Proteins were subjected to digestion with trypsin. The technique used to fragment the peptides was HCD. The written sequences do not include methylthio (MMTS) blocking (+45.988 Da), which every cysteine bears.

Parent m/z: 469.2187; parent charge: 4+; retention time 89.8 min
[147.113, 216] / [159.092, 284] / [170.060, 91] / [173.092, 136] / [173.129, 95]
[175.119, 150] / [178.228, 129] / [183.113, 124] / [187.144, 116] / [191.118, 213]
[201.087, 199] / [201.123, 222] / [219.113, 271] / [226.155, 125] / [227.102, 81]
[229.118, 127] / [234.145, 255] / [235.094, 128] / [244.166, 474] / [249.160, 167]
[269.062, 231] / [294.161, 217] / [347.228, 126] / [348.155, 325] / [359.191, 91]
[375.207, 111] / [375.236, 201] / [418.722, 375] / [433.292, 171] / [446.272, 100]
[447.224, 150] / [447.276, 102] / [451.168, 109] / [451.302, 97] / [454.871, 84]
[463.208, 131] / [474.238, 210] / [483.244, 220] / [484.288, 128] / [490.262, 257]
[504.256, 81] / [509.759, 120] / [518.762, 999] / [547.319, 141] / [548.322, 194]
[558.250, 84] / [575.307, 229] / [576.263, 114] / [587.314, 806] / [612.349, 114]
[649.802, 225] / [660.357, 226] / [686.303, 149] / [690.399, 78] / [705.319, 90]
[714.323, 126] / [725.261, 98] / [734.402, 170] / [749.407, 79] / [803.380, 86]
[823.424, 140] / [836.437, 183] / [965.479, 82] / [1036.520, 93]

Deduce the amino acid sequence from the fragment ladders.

Precursor neutral mass is 1872.846 Da (m/z 469.2187, charge state 4+).

The y series is read from the C-terminus and starts from water plus a proton (19.018):
y1 147.113: +128.095 = K
y2 234.145: +87.032 = S
y3 347.228: +113.083 = L/I
y4 484.288: +137.060 = H
y5 612.349: +128.061 = Q
y6 749.407: +137.058 = H
y7 836.437: +87.030 = S
y8 965.479: +129.042 = E
y9 1036.520: +71.041 = A
MH+ - last y ion: 837.33 = a stretch of undetermined residues

In the b series, reading runs from the N-terminus and begins at a proton (1.007):
b2 219.113: +218.106 = tentatively A + F, order unknown
b3 348.155: +129.042 = E
b4 447.224: +99.069 = V
b5 576.263: +129.039 = E
b6 725.261: +148.998 = C(+45.99)

Between the cleavages of b 725.261 and y 1036.520, by the precursor mass: 113.08 = L/I

Combined: [218.106 Da]EVECLAESHQHLSK. These steps give only the mass of each gap. L is written for L/I.

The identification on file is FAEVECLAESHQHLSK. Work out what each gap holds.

FA weighs 218.106, for the gap of 218.106.
Its calculated mass is 1872.850 Da, and the precursor gives 1872.846.

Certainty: confident, 99%
Explained peaks: 147.113 (y1), 173.092 (internal AE-CO), 173.129 (internal LS-CO), 183.113 (internal LS-H2O), 191.118 (a2), 201.087 (internal AE), 201.123 (internal LS), 219.113 (b2), 229.118 (internal EV), 234.145 (y2), 347.228 (y3), 348.155 (b3), 375.207 (y6 2+), 418.722 (y7 2+), 447.224 (b4), 474.238 (y8-H2O 2+), 483.244 (y8 2+), 484.288 (y4), 509.759 (y9-H2O 2+), 518.762 (y9 2+), 558.250 (b5-H2O), 575.307 (y10 2+), 576.263 (b5), 612.349 (y5), 649.802 (y11 2+), 705.319 (y12-H2O 2+), 714.323 (y12 2+), 725.261 (b6), 749.407 (y6), 836.437 (y7), 965.479 (y8), 1036.520 (y9)